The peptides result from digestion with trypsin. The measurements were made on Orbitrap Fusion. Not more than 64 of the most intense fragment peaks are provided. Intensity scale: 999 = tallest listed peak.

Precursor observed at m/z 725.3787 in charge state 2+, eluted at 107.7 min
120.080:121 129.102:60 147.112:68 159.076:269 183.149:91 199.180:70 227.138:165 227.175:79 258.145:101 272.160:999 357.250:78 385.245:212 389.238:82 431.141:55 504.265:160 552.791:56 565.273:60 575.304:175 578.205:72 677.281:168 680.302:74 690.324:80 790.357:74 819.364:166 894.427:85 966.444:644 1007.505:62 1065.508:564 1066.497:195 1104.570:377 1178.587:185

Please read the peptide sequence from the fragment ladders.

Precursor m/z 725.3787, charge 2+, neutral mass 1448.743 Da.

The y-ion series, read from the C-terminus, with a start of 19.018 (water plus a proton):
y1 147.112: +128.094 = K
y3 389.238: +242.126 = a gap that could be E + L/I, or K + N
y4 504.265: +115.027 = D
y5 575.304: +71.039 = A
y6 690.324: +115.020 = D
y7 819.364: +129.040 = E
y8 966.444: +147.080 = F
y9 1065.508: +99.064 = V
y10 1178.587: +113.079 = L/I
What remains between the final y ion and the whole peptide (MH+)? 271.16 = a gap, left open

b series | from N-terminus | start H+ (1.007):
b2 159.076: +158.069 = a gap that could be A + S, or G + T
b3 272.160: +113.084 = L/I
b4 385.245: +113.085 = L/I

Together the steps give {158.069}LLVFEDAD{242.126}K, with each open stretch written as its mass. Mass does not tell L from I, so L stands for either.

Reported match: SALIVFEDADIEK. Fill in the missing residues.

SA accounts for the 158.069 gap (calc. 158.069).
IE accounts for the 242.126 gap (calc. 242.127).
Total: 1448.740 Da calculated, 1448.743 Da from the precursor.

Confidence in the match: 99%
Fragment matches:
y1	147.112
y3	389.238
y4	504.265
y5	575.304
y6	690.324
y7	819.364
y8	966.444
y9	1065.508
y10	1178.587
b2	159.076
b3	272.160
b4	385.245
y1-H2O	129.102
y2-H2O	258.145
a4	357.250
internal LI-CO	199.180
internal LI	227.175
internal EDAD	431.141
imm F	120.080